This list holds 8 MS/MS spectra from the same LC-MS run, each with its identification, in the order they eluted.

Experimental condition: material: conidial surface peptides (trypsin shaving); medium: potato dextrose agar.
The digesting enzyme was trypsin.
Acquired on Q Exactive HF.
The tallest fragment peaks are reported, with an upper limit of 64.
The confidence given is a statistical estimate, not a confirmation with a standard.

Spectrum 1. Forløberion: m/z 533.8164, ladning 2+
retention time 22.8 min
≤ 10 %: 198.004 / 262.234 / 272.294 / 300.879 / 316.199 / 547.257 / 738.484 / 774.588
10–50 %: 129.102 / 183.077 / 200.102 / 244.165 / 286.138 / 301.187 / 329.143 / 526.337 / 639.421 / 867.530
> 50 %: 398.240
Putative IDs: {"KLELGGAPGPK": 0.85, "something unlisted": 0.15}
Modified residues: none | Elemental formula: C48H83N13O14 | Bond coverage: 3 of 10
Marked peaks: 129.10 (y1-18), 244.17 (y2), 301.19 (y3), 398.24 (y4)

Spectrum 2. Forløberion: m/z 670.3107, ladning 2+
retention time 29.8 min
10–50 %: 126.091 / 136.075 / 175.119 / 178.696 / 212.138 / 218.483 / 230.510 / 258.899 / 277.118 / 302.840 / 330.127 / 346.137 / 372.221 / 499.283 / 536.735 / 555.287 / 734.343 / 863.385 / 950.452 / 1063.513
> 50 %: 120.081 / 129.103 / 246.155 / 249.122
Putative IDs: {"FESIEQSGTDAR": 0.90}
Modified residues: none | Elemental formula: C55H86N16O23 | Bond coverage: 5 of 11
Marked peaks: 120.08 (immonium F), 175.12 (y1), 246.16 (y2), 249.12 (a2), 277.12 (b2), 346.14 (b3-18), 734.34 (b6), 863.39 (y8), 1063.51 (y10)

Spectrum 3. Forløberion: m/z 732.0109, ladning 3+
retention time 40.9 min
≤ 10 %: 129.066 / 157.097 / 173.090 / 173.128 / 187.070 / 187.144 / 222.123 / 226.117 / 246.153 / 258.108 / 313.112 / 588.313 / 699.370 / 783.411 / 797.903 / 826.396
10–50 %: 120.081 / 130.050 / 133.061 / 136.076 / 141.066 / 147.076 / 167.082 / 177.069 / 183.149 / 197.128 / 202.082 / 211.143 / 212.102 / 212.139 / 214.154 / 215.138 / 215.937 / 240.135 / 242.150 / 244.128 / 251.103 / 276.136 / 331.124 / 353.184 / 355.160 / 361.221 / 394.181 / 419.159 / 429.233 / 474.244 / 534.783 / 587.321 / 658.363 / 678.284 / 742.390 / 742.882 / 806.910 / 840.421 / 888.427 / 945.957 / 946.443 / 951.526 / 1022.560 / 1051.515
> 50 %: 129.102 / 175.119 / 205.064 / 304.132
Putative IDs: {"M(+15.99)GVDYESTLNPNGPGRESVR": 0.90}
Modified residues: oxidation on M1 | Elemental formula: C90H144N28O34S | Bond coverage: 9 of 19
Marked peaks: 136.08 (immonium Y), 141.07 (b2-64), 175.12 (y1), 177.07 (a2), 205.06 (b2), 212.10 (int(GPG)), 240.14 (b3-64), 276.14 (a3), 304.13 (b3), 355.16 (b4-64), 361.22 (y3), 419.16 (b4), 429.23 (y8(2+)), 534.78 (y10(2+)), 742.39 (y14(2+)), 783.41 (y7-17), 797.90 (y15-18(2+)), 806.91 (y15(2+)), 840.42 (y8-17), 888.43 (y16(2+)), 945.96 (y17(2+)), 1051.52 (y10-17)

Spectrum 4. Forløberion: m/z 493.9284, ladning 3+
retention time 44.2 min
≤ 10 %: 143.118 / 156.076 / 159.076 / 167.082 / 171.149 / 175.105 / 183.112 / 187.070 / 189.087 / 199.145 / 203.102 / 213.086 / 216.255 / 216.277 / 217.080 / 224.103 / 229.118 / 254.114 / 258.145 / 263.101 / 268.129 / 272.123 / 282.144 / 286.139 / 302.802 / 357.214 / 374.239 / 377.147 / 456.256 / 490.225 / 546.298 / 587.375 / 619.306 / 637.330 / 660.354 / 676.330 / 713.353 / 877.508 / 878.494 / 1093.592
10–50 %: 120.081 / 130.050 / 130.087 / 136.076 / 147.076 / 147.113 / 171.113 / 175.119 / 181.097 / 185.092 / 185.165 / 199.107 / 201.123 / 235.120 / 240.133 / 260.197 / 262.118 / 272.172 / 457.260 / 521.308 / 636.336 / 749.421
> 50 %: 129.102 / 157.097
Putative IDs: {"SPTTSEKLDFNIK": 0.99}
Modified residues: none | Elemental formula: C65H106N16O23 | Bond coverage: 10 of 12
Marked peaks: 120.08 (immonium F), 129.10 (y1-18), 130.09 (y1-17), 147.11 (y1), 157.10 (a2), 167.08 (b2-18), 185.09 (b2), 258.15 (a3), 260.20 (y2), 268.13 (b3-18), 286.14 (b3), 357.21 (y3-17), 374.24 (y3), 377.15 (int(DFN)), 521.31 (y4), 619.31 (y5-17), 636.34 (y5), 713.35 (b7-18), 749.42 (y6), 877.51 (y7), 1093.59 (y9)

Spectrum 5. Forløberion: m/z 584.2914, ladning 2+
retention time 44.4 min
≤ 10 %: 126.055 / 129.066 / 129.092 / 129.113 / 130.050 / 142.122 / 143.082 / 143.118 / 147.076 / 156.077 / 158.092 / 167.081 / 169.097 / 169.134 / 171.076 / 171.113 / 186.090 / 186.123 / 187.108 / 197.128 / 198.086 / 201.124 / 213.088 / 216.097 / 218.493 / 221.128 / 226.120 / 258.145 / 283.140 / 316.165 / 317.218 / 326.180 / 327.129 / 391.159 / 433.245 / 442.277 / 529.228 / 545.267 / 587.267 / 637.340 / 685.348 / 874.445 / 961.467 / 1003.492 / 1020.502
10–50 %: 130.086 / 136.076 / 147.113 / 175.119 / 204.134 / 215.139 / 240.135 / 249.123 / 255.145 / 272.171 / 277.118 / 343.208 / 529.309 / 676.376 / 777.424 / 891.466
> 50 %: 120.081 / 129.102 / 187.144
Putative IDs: {"FENTFSVAPR": 0.99}
Modified residues: none | Elemental formula: C53H78N14O16 | Bond coverage: 9 of 9
Marked peaks: 120.08 (immonium F), 129.11 (immonium R), 143.12 (int(VA-28)), 158.09 (y1-17), 169.10 (int(AP)), 171.11 (int(VA)), 175.12 (y1), 187.11 (int(SV)), 198.09 (int(NT-18)), 216.10 (int(NT)), 240.14 (int(SVA-18)), 249.12 (a2), 255.15 (y2-17), 258.15 (int(SVA)), 272.17 (y2), 277.12 (b2), 326.18 (y3-17), 343.21 (y3), 391.16 (b3), 442.28 (y4), 529.31 (y5), 676.38 (y6), 777.42 (y7), 874.45 (y8-17), 891.47 (y8), 1020.50 (y9)

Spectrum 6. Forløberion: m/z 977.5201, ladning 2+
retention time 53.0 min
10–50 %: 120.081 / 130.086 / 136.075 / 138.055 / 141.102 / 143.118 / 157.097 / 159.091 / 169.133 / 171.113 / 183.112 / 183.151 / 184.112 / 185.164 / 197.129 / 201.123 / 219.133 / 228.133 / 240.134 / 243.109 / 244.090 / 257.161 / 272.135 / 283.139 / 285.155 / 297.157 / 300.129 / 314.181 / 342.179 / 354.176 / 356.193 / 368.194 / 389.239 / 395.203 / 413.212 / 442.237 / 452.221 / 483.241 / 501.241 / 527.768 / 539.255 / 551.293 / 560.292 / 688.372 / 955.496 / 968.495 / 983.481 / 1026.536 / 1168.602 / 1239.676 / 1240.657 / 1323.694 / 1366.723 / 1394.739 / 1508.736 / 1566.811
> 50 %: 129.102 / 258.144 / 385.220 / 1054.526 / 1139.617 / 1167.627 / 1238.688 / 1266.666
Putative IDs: {"ESGARPGQTVAIVGAGGGLGSL": 0.90}
Modified residues: none | Elemental formula: C82H140N26O29 | Bond coverage: 8 of 21
Marked peaks: 201.12 (y2-18), 219.13 (y2), 228.13 (int(VGA)), 243.11 (int(GAGG)), 258.14 (y3-18), 283.14 (int(PGQ)), 285.16 (int(VGAG)), 389.24 (y4), 501.24 (b5), 527.77 (b11(2+)), 688.37 (y9), 955.50 (a10), 983.48 (b10), 1026.54 (a11), 1054.53 (b11), 1238.69 (a13), 1266.67 (b13), 1323.69 (b14), 1394.74 (b15)

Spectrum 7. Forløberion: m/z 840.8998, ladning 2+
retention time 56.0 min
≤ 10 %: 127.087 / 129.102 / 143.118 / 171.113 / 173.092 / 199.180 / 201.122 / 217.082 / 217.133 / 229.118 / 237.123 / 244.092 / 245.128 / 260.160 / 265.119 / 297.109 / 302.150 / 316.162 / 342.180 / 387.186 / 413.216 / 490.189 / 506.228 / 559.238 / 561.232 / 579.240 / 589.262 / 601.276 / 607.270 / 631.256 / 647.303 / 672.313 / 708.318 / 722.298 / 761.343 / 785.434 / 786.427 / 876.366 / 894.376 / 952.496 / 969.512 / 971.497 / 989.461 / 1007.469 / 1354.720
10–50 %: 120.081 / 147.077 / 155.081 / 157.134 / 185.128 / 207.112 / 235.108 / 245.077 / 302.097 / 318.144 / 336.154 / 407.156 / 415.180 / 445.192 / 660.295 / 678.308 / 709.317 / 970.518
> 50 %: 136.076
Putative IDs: {"ATYAGDVTDIDEGILAG": 0.99}
Modified residues: none | Elemental formula: C72H113N17O29 | Bond coverage: 8 of 16
Marked peaks: 136.08 (immonium Y), 147.08 (y2), 155.08 (b2-18), 173.09 (b2), 244.09 (int(AGD)), 260.16 (y3), 302.10 (int(DEG)), 318.14 (b3-18), 336.15 (b3), 407.16 (int(YAGD)), 415.18 (int(IDEG)), 445.19 (int(TDID)), 561.23 (b6-18), 579.24 (b6), 660.30 (b7-18), 678.31 (b7), 761.34 (b8-18), 876.37 (b9-18), 894.38 (b9), 989.46 (b10-18), 1007.47 (b10)

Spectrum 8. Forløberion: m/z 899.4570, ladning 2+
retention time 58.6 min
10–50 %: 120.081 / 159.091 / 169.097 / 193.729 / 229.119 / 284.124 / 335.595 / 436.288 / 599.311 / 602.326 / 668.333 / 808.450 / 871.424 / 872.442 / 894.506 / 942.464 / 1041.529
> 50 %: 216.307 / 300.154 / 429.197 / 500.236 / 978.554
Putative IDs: {"(+27.99)-SLAEAVSAVAGPDGELQR": 0.85, "something unlisted": 0.15}
Modified residues: formylation on the N-terminus | Elemental formula: C75H124N22O29 | Bond coverage: 9 of 17
Marked peaks: 229.12 (b2), 300.15 (b3), 429.20 (b4), 500.24 (b5), 599.31 (b6), 602.33 (y5), 668.33 (b7-18), 871.42 (y8), 942.46 (y9), 1041.53 (y10)